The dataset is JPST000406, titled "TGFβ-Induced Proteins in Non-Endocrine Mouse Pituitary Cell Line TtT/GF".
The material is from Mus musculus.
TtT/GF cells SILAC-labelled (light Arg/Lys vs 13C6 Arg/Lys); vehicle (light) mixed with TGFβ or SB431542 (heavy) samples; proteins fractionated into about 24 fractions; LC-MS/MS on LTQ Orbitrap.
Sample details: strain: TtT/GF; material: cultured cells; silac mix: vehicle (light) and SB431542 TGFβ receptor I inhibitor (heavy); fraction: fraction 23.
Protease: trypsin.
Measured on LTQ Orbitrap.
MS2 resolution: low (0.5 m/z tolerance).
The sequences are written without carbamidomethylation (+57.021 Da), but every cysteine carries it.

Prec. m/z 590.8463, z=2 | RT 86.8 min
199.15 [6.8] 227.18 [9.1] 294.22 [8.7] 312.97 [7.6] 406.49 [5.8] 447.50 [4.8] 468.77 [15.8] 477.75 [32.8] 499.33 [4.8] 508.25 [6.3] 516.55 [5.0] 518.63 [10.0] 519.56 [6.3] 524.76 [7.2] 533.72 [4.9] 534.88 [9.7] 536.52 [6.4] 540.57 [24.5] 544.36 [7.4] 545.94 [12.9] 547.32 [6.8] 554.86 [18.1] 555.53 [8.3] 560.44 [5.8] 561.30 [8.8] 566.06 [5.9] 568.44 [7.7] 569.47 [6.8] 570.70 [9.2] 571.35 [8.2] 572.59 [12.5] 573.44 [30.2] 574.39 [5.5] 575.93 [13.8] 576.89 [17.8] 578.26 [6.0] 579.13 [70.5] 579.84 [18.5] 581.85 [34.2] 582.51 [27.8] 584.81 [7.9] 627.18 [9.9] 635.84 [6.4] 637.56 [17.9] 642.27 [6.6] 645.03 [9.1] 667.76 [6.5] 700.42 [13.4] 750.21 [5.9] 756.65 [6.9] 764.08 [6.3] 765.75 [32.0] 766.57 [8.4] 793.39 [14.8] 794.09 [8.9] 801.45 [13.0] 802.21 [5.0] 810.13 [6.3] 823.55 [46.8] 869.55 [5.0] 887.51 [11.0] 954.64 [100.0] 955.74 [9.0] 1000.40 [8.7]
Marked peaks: 294.22 (y2 +IR[Label:13C(6)]), 536.52 (y4 +EL), 637.56 (y5 +T), 823.55 (y6 +W), 954.64 (y7 +M), 477.75 (y7 2+), 227.18 (b2 +IL), 544.36 (b4 +MW), 887.51 (b7 +TEL), 869.55 (b7-H2O), 199.15 (a2), 581.85 (prec-H2O 2+), 955.74 (y7 M+1)
Ranked matches:
#1 ILMWTELIR[Label:13C(6)], secure, 99%
Chemical formula: C49[13C]6H91N13O13S
Error: -0.1 ppm
Explained intensity: 33%
Backbone bonds with an ion: 5 of 8
Organism: Mus musculus